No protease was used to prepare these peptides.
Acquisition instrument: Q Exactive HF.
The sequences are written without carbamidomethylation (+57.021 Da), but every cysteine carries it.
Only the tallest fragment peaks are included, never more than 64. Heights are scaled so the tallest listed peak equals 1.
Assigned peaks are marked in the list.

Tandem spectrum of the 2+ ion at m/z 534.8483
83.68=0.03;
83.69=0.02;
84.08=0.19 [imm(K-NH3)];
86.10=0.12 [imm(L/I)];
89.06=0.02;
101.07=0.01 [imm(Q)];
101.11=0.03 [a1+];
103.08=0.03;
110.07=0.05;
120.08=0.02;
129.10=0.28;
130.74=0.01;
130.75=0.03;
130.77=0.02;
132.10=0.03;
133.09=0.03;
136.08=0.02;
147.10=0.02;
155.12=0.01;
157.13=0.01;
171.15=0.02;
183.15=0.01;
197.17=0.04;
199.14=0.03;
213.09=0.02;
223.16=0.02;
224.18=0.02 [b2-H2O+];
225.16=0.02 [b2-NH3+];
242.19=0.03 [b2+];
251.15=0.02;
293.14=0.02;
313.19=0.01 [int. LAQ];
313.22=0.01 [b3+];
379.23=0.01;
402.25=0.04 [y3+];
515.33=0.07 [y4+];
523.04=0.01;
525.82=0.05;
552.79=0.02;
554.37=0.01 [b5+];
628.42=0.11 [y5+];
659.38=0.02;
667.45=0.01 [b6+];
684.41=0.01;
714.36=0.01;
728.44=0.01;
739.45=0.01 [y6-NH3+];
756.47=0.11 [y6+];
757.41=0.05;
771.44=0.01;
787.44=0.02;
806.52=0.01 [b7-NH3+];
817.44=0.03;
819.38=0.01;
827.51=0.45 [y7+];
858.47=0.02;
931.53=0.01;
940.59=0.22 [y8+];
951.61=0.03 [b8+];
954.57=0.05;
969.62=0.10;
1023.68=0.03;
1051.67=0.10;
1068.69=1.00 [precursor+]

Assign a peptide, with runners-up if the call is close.
#1 KLAQIIRQV, near certain

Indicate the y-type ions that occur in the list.
y3, y4, y5, y6, y7 and y8.

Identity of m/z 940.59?
The ion at m/z 940.59 is y8+, corresponding to the last 8 residues (LAQIIRQV), charge 1+.

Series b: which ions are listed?
b2, b3, b5, b6 and b8.